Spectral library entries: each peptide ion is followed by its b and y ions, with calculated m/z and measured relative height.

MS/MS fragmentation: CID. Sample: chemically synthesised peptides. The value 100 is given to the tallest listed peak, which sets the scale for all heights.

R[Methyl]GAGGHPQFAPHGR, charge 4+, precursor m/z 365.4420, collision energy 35
175.1190,"2" (y1)
185.1033,"3" (y3^2)
232.1404,"12" (y2)
233.6297,"12" (y4^2)
271.4769,"1" (y7^3)
275.6459,"17" (b6^2)
299.1826,"2" (b3)
303.8279,"100" (y8^3)
308.1596,"1" (b9^3)
324.1722,"2" (b7^2)
331.8386,"1" (b10^3)
342.6824,"7" (y6^2)
349.5141,"8" (y9^3)
356.2041,"51" (b4)
369.1993,"3" (y3)
388.2015,"20" (b8^2)
406.7117,"2" (y7^2)
409.8759,"9" (b12^3)
411.2075,"2" (y12^3)
413.2256,"21" (b5)
430.2146,"2" (y13^3)
455.2381,"32" (y8^2)
461.7357,"27" (b9^2)
466.2521,"21" (y4)
497.2543,"26" (b10^2)
537.2892,"4" (y5)
545.7807,"3" (b11^2)
550.2844,"26" (b6)
552.2783,"2" (y10^2)
684.3576,"9" (y6)

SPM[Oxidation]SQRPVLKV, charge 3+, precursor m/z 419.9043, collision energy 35
185.0921,"18" (b2)
246.1812,"5" (y2)
278.1969,"5" (y5^2)
332.1275,"5" (b3)
352.1632,"43" (b6^2)
356.2474,"12" (y6^2)
400.6896,"5" (b7^2)
450.2238,"5" (b8^2)
463.7927,"100" (y8^2)
506.7658,"15" (b9^2)
537.3104,"93" (y9^2)
555.3865,"20" (y5)
570.8134,"25" (b10^2)
585.8368,"18" (y10^2)
1012.5244,"5" (b9)

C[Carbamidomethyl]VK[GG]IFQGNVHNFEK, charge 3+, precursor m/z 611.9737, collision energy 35
251.6257,"1" (b3^2)
260.1064,"9" (b2)
269.1370,"1" (y4^2)
276.1554,"8" (y2)
337.6665,"10" (y5^2)
381.7020,"3" (b5^2)
387.2007,"6" (y6^2)
423.2238,"9" (y3)
444.2221,"6" (y7^2)
445.7313,"9" (b6^2)
472.7329,"24" (y8^2)
474.2420,"7" (b7^2)
502.2442,"24" (b3)
531.2635,"6" (b8^2)
537.2667,"35" (y4)
580.7977,"8" (b9^2)
615.3283,"3" (b4)
649.3271,"7" (b10^2)
666.8384,"100" (y11^2)
674.3256,"43" (y5)
706.3486,"5" (b11^2)
762.3967,"10" (b5)
773.3940,"17" (y6)
779.8828,"17" (b12^2)
787.9073,"81" (y12^2)
837.4415,"7" (y13^2)
844.4041,"13" (b13^2)
887.4370,"6" (y7)
890.4553,"4" (b6)
944.4584,"33" (y8)
947.4767,"3" (b7)
1061.5197,"1" (b8)
1072.5171,"3" (y9)
1160.5881,"2" (b9)
1219.5854,"4" (y10)

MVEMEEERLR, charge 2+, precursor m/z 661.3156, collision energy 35
231.1162,"19" (b2)
288.2030,"39" (y2)
351.6983,"15" (y5^2)
360.1588,"30" (b3)
416.2196,"9" (y6^2)
444.3041,"53" (y3)
481.7398,"100" (y7^2)
491.1992,"9" (b4)
517.7177,"4" (b8^2)
546.2611,"39" (y8^2)
573.3467,"59" (y4)
574.2598,"19" (b9^2)
595.7953,"23" (y9^2)
620.2418,"12" (b5)
702.3893,"21" (y5)
749.2844,"10" (b6)
831.4319,"9" (y6)
878.3270,"8" (b7)
962.4724,"8" (y7)
1034.4281,"25" (b8)
1091.5150,"10" (y8)
1147.5122,"36" (b9)

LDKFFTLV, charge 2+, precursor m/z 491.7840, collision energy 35
229.1183,"10" (b2)
231.1703,"100" (y2)
326.1787,"29" (b5^2)
332.2180,"8" (y3)
357.2133,"10" (b3)
433.2445,"46" (b7^2)
479.2864,"4" (y4)
504.2816,"2" (b4)
626.3548,"4" (y5)
651.3501,"10" (b5)
752.3978,"13" (b6)
754.4498,"21" (y6)
865.4818,"35" (b7)
869.4767,"6" (y7)

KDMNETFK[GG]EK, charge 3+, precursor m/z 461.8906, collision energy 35
147.1128,"10" (y1)
244.1292,"9" (b2)
245.1099,"4" (b4^2)
259.6503,"9" (y3^2)
276.1554,"43" (y2)
309.6312,"28" (b5^2)
333.1845,"32" (y4^2)
360.1551,"39" (b6^2)
375.1697,"24" (b3)
383.7083,"43" (y5^2)
433.6893,"29" (b7^2)
448.2296,"25" (y6^2)
489.2126,"36" (b4)
505.2511,"11" (y7^2)
518.2933,"98" (y3)
554.7582,"24" (b8^2)
570.7713,"39" (y8^2)
618.2552,"78" (b5)
619.2795,"86" (b9^2)
628.2848,"71" (y9^2)
665.3617,"100" (y4)
719.3029,"25" (b6)
766.4094,"15" (y5)
866.3713,"9" (b7)

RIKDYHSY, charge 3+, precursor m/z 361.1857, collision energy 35
182.0812,"20" (y1)
257.1608,"15" (b4^2)
269.1132,"26" (y2)
270.1924,"14" (b2)
342.6348,"11" (y5^2)
398.2874,"20" (b3)
406.1721,"8" (y3)
407.2219,"100" (b6^2)
450.7379,"47" (b7^2)
513.3143,"8" (b4)
569.2354,"4" (y4)
684.2624,"5" (y5)

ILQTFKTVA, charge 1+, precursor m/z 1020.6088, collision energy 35
418.2660,"4" (y4)
456.2816,"2" (b4)
565.3344,"3" (y5)
603.3501,"15" (b5)
666.3821,"6" (y6)
731.4450,"11" (b6)
794.4407,"3" (y7)
832.4927,"47" (b7)
931.5612,"100" (b8)